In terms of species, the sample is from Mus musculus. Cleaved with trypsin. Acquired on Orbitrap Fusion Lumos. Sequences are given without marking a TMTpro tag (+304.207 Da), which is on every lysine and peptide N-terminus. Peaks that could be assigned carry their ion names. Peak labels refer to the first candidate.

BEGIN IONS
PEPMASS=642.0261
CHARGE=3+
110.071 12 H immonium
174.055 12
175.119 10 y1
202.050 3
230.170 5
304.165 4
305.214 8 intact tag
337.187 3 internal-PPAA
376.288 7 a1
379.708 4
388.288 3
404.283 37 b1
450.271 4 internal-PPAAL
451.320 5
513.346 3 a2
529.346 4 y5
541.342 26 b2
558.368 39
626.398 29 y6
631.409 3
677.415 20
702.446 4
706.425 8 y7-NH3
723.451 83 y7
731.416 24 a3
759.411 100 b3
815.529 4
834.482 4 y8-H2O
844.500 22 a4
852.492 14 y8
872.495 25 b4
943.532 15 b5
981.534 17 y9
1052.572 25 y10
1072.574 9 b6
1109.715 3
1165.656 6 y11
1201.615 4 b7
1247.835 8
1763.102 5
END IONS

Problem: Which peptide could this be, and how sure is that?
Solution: VHW(+31.99)IAEEPPAALVR
Confidence: highly likely, 90%

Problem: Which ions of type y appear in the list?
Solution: y1, y5, y6, y7, y8, y9, y10 and y11.

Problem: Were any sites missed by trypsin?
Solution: None were missed.

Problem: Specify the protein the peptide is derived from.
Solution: Mitochondrial tRNA-specific 2-thiouridylase 1 (Trmu, Q9DAT5), residues 310 to 323.

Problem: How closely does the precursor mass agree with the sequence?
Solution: Calculation gives m/z 642.0252, hence an error of +1.3 ppm.